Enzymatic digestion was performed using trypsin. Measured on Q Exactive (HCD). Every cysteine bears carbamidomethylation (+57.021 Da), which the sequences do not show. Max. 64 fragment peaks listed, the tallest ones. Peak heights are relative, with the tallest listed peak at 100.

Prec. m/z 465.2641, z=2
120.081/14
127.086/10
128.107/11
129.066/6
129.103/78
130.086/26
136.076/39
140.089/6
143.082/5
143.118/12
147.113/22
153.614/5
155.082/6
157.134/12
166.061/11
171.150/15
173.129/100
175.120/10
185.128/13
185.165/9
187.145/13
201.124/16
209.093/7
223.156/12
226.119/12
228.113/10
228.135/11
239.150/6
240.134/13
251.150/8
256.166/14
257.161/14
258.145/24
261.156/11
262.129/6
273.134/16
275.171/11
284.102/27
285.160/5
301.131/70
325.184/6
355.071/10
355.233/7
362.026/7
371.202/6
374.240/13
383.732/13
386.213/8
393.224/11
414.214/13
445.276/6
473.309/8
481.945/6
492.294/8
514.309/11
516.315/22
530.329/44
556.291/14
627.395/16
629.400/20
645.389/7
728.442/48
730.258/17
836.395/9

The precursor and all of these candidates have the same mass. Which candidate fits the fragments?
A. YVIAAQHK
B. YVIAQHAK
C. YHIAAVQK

Which one? C, YHIAAVQK.

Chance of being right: 0.99
Annotated peaks: [(129.10, "y1-H2O"), (130.09, "y1-NH3"), (136.08, "Y immonium"), (147.11, "y1"), (256.17, "internal-IAA"), (257.16, "y2-H2O"), (258.15, "y2-NH3"), (273.13, "a2"), (275.17, "y2"), (301.13, "b2"), (355.23, "internal-IAAV"), (374.24, "y3"), (383.73, "y7^2+"), (393.22, "internal-HIAA"), (414.21, "b3"), (445.28, "y4"), (516.32, "y5"), (556.29, "b5"), (629.40, "y6")]